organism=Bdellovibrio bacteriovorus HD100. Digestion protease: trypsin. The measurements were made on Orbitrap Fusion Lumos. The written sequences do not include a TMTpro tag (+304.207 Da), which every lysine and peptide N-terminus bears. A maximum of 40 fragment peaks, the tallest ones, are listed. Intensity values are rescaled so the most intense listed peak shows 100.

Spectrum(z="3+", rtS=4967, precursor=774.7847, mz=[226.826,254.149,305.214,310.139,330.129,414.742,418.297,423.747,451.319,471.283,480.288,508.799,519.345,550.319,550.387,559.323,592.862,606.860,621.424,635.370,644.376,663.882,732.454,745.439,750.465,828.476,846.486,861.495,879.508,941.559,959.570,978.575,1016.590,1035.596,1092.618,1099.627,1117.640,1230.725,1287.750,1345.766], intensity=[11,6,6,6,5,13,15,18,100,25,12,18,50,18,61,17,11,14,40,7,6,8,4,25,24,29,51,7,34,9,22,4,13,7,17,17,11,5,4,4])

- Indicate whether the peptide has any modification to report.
  No, none to report.

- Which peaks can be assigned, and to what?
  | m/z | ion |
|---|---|
| 451.319 | y1 +K |
| 550.387 | y2 +V |
| 621.424 | y3 +A |
| 750.465 | y4 +E |
| 879.508 | y5 +E |
| 978.575 | y6 +V |
| 1035.596 | y7 +G |
| 1092.618 | y8 +G |
| 418.297 | b1 +L |
| 519.345 | b2 +T |
| 745.439 | b4 +PE |
| 846.486 | b5 +T |
| 959.570 | b6 +I |
| 1016.590 | b7 +G |
| 1117.640 | b8 +T |
| 1230.725 | b9 +L |
| 1287.750 | b10 +G |
| 732.454 | y4-H2O |
| 861.495 | y5-H2O |
| 1345.766 | y11-H2O |
| 828.476 | b5-H2O |
| 941.559 | b6-H2O |
| 1099.627 | b8-H2O |
| 330.129 | internal EEA |
| 305.214 | intact tag |

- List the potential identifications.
  LTPETIGTLGGVEEAVK
P(correct): 99%

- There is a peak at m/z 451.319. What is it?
  m/z 451.319 = y1; the last residue (K), charge 1+.

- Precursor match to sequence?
  Error -0.7 ppm vs. calculated m/z 774.7853.

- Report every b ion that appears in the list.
  b1, b2, b4, b5, b6, b7, b8, b9 and b10.

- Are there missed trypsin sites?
  None were missed.